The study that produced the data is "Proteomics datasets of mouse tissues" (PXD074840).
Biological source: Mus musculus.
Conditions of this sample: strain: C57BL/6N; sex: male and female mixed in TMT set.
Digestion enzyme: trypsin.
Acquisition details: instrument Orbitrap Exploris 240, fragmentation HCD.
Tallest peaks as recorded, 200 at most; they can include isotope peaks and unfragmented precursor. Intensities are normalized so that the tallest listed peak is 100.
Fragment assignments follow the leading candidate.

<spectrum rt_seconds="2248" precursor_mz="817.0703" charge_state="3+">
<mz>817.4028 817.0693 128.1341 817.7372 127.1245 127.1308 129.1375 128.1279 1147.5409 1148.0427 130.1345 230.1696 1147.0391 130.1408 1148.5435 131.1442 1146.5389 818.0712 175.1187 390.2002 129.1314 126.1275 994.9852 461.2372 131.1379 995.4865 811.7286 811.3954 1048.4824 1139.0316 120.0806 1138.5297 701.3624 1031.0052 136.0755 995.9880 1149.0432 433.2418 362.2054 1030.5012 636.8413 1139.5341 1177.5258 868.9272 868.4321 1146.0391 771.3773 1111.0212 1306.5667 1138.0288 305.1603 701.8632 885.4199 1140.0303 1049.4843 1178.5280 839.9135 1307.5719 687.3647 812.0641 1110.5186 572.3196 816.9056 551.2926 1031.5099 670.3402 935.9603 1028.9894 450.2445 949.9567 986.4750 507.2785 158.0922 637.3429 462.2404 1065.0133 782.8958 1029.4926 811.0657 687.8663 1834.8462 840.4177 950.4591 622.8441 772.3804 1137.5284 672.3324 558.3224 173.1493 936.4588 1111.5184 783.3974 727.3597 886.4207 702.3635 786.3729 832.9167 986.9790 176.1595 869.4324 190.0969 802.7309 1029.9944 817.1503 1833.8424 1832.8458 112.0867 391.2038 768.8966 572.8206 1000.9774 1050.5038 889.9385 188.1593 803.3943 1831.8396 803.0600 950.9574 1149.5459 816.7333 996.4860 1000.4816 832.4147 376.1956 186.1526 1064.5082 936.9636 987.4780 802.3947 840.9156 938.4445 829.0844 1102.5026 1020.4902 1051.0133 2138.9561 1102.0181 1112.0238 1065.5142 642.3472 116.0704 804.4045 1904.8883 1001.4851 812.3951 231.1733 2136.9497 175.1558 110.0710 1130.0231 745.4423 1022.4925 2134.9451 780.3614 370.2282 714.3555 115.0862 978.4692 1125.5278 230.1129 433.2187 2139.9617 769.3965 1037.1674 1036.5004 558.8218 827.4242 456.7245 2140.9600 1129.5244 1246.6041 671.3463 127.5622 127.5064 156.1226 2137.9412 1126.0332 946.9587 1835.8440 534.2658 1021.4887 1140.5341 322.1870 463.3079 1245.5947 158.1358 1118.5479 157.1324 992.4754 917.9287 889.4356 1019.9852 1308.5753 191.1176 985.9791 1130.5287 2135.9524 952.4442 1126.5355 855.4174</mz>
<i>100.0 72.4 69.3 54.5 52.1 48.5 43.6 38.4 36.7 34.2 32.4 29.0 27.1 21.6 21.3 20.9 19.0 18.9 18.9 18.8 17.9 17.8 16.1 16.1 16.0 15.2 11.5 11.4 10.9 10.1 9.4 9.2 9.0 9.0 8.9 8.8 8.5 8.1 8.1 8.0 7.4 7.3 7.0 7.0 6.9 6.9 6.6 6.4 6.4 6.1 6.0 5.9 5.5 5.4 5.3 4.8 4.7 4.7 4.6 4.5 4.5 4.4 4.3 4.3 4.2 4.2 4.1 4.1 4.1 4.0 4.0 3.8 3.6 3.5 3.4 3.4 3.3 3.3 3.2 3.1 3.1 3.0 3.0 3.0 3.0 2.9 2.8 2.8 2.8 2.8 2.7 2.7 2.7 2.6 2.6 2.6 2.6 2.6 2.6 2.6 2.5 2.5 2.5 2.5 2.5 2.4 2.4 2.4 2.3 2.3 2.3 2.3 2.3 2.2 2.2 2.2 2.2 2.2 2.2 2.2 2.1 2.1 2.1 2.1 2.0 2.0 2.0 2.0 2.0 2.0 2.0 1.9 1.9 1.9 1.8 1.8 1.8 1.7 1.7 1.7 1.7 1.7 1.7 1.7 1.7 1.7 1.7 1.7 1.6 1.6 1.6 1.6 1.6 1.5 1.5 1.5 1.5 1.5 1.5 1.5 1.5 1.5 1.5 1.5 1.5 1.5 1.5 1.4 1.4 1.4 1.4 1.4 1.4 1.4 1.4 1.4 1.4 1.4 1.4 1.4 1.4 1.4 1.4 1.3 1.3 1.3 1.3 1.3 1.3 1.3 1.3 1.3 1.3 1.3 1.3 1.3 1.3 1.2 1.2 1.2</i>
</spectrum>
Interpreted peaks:
175.1187  y1
322.1870  y2
450.2445  y4
551.2926  y5
714.3555  y6
771.3773  y7
885.4199  y8
1048.4824  y9
1177.5258  y10
1306.5667  y11
832.4147  y12^2
889.4356  y13^2
994.9852  y15^2
1030.5012  y16^2
390.2002  b1
461.2372  b2
672.3324  b4
786.3729  b5
572.3196  b6^2
636.8413  b7^2
701.3624  b8^2
782.8958  b9^2
839.9135  b10^2
868.4321  b11^2
949.9567  b12^2
1000.4816  b13^2
1028.9894  b14^2
1064.5082  b15^2
158.0922  y1-NH3
305.1603  y2-NH3
376.1956  y3-NH3
433.2187  y4-NH3
534.2658  y5-NH3
985.9791  y15-H2O^2
986.4750  y15-NH3^2
1019.9852  b14-H2O^2
1129.5244  b16-NH3^2
362.2054  a1
433.2418  a2
811.0657  precursor-H2O^3
811.3954  precursor-NH3^3
817.0693  precursor^3
230.1129  int TGA
112.0867  imm. R-NH3
120.0806  imm. F
136.0755  imm. Y
230.1696  whole tag
126.1275  reporter ion
127.1245  reporter ion
127.1308  reporter ion
128.1279  reporter ion
128.1341  reporter ion
129.1314  reporter ion
129.1375  reporter ion
130.1345  reporter ion
130.1408  reporter ion
131.1379  reporter ion
131.1442  reporter ion
231.1733  whole tag 13C
391.2038  b1 13C
462.2404  b2 13C
572.8206  b6^2 13C
637.3429  b7^2 13C
701.8632  b8^2 13C
702.3635  b8^2 13C2
772.3804  y7 13C
783.3974  b9^2 13C
811.7286  precursor-NH3^3 13C
812.0641  precursor-NH3^3 13C2
812.3951  precursor-NH3^3 13C3
817.4028  precursor^3 13C
817.7372  precursor^3 13C2
818.0712  precursor^3 13C3
832.9167  y12^2 13C
840.4177  b10^2 13C
840.9156  b10^2 13C2
868.9272  b11^2 13C
869.4324  b11^2 13C2
886.4207  y8 13C
889.9385  y13^2 13C
950.4591  b12^2 13C
950.9574  b12^2 13C2
986.9790  y15-NH3^2 13C
987.4780  y15-NH3^2 13C2
995.4865  y15^2 13C
995.9880  y15^2 13C2
996.4860  y15^2 13C3
1000.9774  b13^2 13C
1001.4851  b13^2 13C2
1020.4902  b14-H2O^2 13C
1029.4926  b14^2 13C
1029.9944  b14^2 13C2
1031.0052  y16^2 13C
1031.5099  y16^2 13C2
1049.4843  y9 13C
1065.0133  b15^2 13C
1065.5142  b15^2 13C2
1130.0231  b16-NH3^2 13C
1130.5287  b16-NH3^2 13C2
1178.5280  y10 13C
1307.5719  y11 13C
1308.5753  y11 13C2
Match: (tmt)-C(cam)APNNK(tmt)EEYNGYTGAFR 99%
Mods: a TMT 6/10/11-plex tag on the N-terminus, carbamidomethylation on C1 and a TMT 6/10/11-plex tag on K6; Molecular formula: C101[13C]8H163N27[15N]2O33S; Monoisotopic mass: 2448.1898 Da; Mass error: -0.3 ppm; Backbone bonds with an ion: 15 of 16; Precursor neutral mass: 2448.189 Da; Residues the ladder does not order: P3-N4